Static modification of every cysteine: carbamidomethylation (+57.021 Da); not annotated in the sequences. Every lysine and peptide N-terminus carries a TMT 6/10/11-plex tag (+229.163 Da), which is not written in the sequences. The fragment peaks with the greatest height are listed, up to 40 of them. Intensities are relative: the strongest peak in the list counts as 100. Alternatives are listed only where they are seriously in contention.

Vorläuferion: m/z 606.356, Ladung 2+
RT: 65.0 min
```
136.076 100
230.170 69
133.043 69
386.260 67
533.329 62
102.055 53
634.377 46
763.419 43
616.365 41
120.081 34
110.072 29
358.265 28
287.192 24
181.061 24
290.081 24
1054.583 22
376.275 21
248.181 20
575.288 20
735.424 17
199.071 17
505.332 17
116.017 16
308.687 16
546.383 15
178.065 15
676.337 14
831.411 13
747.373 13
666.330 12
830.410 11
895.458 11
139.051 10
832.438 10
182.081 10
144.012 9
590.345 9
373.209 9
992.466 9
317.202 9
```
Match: unknown
Neutral mass: 1210.697 Da

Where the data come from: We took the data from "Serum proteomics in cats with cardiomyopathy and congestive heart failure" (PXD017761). The sample was obtained from Felis catus. Experimental condition: material: serum. Cleaved with trypsin. Data acquired on Q Exactive.